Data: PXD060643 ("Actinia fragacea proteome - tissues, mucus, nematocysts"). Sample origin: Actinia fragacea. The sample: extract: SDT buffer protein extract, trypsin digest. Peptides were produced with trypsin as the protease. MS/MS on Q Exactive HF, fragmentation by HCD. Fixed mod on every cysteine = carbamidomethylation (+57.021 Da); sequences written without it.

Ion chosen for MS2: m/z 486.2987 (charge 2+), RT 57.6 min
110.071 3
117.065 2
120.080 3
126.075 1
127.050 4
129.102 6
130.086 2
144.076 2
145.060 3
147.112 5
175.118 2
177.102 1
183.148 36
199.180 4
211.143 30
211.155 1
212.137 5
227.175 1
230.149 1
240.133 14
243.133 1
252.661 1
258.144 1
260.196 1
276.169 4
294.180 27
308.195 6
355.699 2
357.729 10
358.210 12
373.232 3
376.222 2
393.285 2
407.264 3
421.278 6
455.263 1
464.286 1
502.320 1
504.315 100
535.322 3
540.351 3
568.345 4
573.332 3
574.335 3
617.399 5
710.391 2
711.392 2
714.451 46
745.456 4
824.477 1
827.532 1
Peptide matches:
#1 GSIPIPIFK - 99%
PTMs: none | Elemental formula: C48H78N10O11 | Calculated mass: 970.5852 Da | Explained intensity: 86% | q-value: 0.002 | Neutral mass: 970.583 Da
Fragment matches: 117.065 a2+, 120.080 imm F, 127.050 b2-H2O+, 129.102 y1-H2O+, 130.086 y1-NH3+, 145.060 b2+, 147.112 y1+, 183.148 internal-IP-CO, 211.143 internal-IP, 230.149 a3+, 240.133 b3-H2O+, 252.661 y4++, 258.144 b3+, 276.169 y2-H2O+, 294.180 y2+, 308.195 internal-PIP, 357.729 y6++, 358.210 internal-PIF, 407.264 y3+, 421.278 internal-IPIP, 504.315 y4+, 568.345 internal-PIPIF, 617.399 y5+, 714.451 y6+, 827.532 y7+